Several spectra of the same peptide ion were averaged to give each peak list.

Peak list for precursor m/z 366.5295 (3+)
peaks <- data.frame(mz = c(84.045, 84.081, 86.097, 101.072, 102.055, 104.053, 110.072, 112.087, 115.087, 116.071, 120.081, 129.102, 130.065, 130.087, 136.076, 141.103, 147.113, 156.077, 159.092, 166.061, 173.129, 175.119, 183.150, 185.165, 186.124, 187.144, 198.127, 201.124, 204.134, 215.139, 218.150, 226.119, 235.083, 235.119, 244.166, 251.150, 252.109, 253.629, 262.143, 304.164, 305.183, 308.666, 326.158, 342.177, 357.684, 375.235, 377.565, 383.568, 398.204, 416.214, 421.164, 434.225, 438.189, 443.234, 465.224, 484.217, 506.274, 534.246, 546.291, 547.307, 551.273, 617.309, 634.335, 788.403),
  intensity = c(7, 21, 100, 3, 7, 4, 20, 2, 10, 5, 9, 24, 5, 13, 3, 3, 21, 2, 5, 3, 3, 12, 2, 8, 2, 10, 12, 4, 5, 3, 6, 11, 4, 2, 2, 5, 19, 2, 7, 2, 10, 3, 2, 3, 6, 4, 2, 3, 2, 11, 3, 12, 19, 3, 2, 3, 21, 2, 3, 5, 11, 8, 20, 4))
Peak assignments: 147.113 y1 | 218.150 y2 | 305.183 y3 | 434.225 y4 | 547.307 y5 | 252.109 b2 | 438.189 b3 | 551.273 b4 | 129.102 y1-H2O | 130.087 y1-NH3 | 201.124 y2-NH3 | 416.214 y4-H2O | 235.083 b2-NH3 | 421.164 b3-NH3 | 534.246 b4-NH3 | 84.045 imm. E-H2O | 84.081 imm. K-NH3 | 86.097 imm. L/I | 102.055 imm. E | 110.072 imm. H | 159.092 imm. W
Assignment: NHWLLESAK (99%)
Calculated monoisotopic mass: 1096.5665 Da | Cleavages seen: 7 of 8 | Order taken from the database: N1-H2

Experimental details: Sample species: Escherichia coli. The peptide ions were fragmented by HCD.